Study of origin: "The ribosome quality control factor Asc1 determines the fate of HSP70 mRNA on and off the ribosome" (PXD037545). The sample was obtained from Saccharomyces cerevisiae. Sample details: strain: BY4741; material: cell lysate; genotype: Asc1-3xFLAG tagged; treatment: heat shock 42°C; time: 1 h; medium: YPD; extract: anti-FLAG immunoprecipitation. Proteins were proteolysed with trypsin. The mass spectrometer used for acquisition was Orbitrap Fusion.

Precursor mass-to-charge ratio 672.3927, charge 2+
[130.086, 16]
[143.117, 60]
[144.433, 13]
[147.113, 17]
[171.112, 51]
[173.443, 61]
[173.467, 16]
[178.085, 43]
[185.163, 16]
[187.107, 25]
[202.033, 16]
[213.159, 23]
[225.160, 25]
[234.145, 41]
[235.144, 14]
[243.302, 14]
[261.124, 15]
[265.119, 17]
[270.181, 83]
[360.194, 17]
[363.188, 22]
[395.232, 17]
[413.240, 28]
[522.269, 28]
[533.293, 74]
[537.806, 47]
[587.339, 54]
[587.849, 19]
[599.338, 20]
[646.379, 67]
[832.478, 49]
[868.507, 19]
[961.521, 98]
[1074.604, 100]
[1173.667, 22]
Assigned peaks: 147.11 y1 +K, 234.15 y2 +S, 363.19 y3 +E, 533.29 y5 +GI, 646.38 y6 +L, 832.48 y7 +K[+58.0055], 961.52 y8 +E, 1074.60 y9 +L, 537.81 y9^2+, 1173.67 y10 +V, 587.34 y10^2+, 171.11 b2 +GI, 270.18 b3 +V, 868.51 b8, 599.34 b11^2+ +IES, 130.09 y1-NH3, 143.12 a2, 185.16 internal-IV-CO, 213.16 internal-IV, 413.24 internal-LGIE
Peptide call: GIVLEK[+58.0055]LGIESK
Match probability: 75%
Precursor neutral mass: 1342.771 Da